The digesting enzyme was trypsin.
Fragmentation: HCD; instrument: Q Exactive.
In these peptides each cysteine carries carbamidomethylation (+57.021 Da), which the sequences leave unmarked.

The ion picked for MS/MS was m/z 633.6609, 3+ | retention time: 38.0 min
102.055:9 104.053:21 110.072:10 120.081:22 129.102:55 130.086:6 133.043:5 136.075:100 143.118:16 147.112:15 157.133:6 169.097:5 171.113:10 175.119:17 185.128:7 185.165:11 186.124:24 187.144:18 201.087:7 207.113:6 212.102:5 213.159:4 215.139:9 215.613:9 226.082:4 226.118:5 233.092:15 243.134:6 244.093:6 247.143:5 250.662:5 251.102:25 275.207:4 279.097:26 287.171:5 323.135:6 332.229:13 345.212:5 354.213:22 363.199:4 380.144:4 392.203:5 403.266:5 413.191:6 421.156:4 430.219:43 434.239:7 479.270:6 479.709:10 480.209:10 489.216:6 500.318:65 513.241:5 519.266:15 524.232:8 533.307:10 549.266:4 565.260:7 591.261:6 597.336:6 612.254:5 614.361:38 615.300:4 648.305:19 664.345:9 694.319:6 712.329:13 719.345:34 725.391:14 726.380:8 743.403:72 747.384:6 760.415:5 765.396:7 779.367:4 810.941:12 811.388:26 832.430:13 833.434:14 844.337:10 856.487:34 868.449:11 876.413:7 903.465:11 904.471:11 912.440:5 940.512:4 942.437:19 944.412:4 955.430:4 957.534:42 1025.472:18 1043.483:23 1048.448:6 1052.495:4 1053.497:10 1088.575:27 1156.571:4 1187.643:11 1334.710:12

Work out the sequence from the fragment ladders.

The precursor is at m/z 633.6609, its charge is 3+, and its neutral mass is 1897.961 Da.

y ions in order from the C-terminus, measured from water plus a proton (19.018):
y1 147.112: +128.094 = K
y2 275.207: +128.095 = K
y3 332.229: +57.022 = G
y4 403.266: +71.037 = A
y5 500.318: +97.052 = P
y6 614.361: +114.043 = N
y7 743.403: +129.042 = E
y8 856.487: +113.084 = L/I
y9 957.534: +101.047 = T
y10 1088.575: +131.041 = M
y11 1187.643: +99.068 = V
y12 1334.710: +147.067 = F
From the last y ion to the intact peptide (MH+): 564.26 = a gap that this step does not resolve

b ladder (N-terminus first), start = proton (1.007):
b2 279.097: +278.090 = a gap that could be D + Y, or F + M, or M + M(+15.99)
b3 380.144: +101.047 = T
b5 565.260: +185.116 = a gap that could be G + K
b6 712.329: +147.069 = F
b8 942.437: +230.108 = a gap that could be E + T, or M + V
b9 1043.483: +101.046 = T
b10 1156.571: +113.088 = L/I

Partial sequence: <gap 278.090>T<gap 185.116>FVMTLENPAGKK. Each L may be isoleucine.

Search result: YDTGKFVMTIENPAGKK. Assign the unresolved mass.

278.090: YD, 278.090 by calculation
185.116: GK, 185.116 by calculation
Whole peptide: calculated 1897.961 Da, measured 1897.961.

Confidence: secure
Matched peaks:
  136.075 immonium Y
  743.403 y7
  500.318 y5
  129.102 y1-H2O
  957.534 y9
  614.361 y6
  856.487 y8
  1088.575 y10
  279.097 b2
  251.102 a2
  186.124 int. GK
  1043.483 b9
  354.213 int. PAGK
  120.081 immonium F
  104.053 immonium M
  942.437 b8
  1025.472 b9-H2O
  187.144 int. TI-CO
  147.112 y1
  725.391 y7-H2O
  712.329 b6
  332.229 y3
  810.941 y15 2+
  1334.710 y12
  1187.643 y11
  868.449 y16 2+
  102.055 immonium E
  215.139 int. TI
  726.380 y7-NH3
  434.239 int. TGKF
  565.260 b5
  597.336 y6-NH3
  130.086 y1-NH3
  244.093 int. EN
  243.134 int. IE
  694.319 b6-H2O
  479.270 y9 2+
  513.241 b9-H2O 2+
  226.118 int. PAG
  247.143 int. FV
  212.102 int. NP
  403.266 y4
  250.662 y5 2+
  287.171 int. TGK
  760.415 y14 2+
  169.097 int. PA
  275.207 y2
  363.199 y7-H2O 2+
  226.082 int. EN-H2O
  940.512 y9-NH3
  380.144 b3
  1156.571 b10